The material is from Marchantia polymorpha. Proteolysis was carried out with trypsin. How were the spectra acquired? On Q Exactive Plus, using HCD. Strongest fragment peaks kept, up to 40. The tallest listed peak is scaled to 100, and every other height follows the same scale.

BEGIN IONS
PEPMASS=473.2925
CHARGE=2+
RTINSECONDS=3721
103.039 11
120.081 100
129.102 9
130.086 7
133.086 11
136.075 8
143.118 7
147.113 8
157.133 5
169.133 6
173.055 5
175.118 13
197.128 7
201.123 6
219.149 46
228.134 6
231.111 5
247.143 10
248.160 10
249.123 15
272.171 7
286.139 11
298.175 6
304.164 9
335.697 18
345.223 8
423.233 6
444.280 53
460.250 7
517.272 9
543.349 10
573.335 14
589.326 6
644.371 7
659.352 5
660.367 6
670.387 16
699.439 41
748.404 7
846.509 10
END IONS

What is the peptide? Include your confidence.
VFGVVPVTK - 99%

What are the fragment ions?
y1: 147.113
y2: 248.160
y4: 444.280
y5: 543.349
y7: 699.439
y8: 846.509
b2: 247.143
b3: 304.164
y1-H2O: 129.102
y1-NH3: 130.086
a2: 219.149
int VP-CO: 169.133
int VP: 197.128
int VT: 201.123
int PVT: 298.175
imm(F): 120.081

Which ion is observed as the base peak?
m/z 120.081 is labelled imm(F), which refers to the immonium ion of phenylalanine.

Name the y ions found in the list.
y1, y2, y4, y5, y7 and y8.

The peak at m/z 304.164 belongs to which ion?
Peak at m/z 304.164, assigned b3: the first 3 residues (VFG), charge 1+.